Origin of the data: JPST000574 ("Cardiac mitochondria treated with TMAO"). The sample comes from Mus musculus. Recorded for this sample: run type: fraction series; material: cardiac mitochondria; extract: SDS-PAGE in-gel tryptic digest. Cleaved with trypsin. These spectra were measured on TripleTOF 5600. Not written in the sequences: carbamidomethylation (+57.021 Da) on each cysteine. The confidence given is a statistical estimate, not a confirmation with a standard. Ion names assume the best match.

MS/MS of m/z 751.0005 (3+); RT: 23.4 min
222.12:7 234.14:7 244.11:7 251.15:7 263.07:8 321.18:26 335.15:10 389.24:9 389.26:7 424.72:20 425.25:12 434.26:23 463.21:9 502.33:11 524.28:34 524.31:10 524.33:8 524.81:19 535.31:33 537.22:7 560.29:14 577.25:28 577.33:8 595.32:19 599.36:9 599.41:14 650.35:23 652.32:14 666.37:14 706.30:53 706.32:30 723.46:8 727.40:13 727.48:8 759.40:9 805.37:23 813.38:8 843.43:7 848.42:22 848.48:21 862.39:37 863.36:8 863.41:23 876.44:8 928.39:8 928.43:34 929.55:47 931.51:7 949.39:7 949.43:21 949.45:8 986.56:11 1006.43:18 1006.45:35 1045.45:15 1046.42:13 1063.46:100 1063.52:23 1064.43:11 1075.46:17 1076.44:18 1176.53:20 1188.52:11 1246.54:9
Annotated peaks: int IH = 251.15, int M(ox)D = 263.07, y2 = 335.15, y3 = 463.21, b5 = 524.28, y4 = 577.25, b6 = 595.32, b7 = 666.37, y5 = 706.30, y6 = 805.37, b8 = 813.38, y7 = 862.39, b9 = 928.43, y8 = 949.43, y9 = 1006.43, y10-H2O = 1045.45, y10-NH3 = 1046.42, y10 = 1063.46, b10 = 1075.46, y11 = 1176.53, b11 = 1188.52
Ranked matches:
#1 TAIHTAAM(ox)DM(ox)LGGSGVENQCR | very strong
Formula: C88H147N29O34S3
Monoisotopic mass: 2249.9827 Da
Precursor mass error: -1.4 ppm
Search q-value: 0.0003
Residues the ladder does not order: T1-T5, C20-R21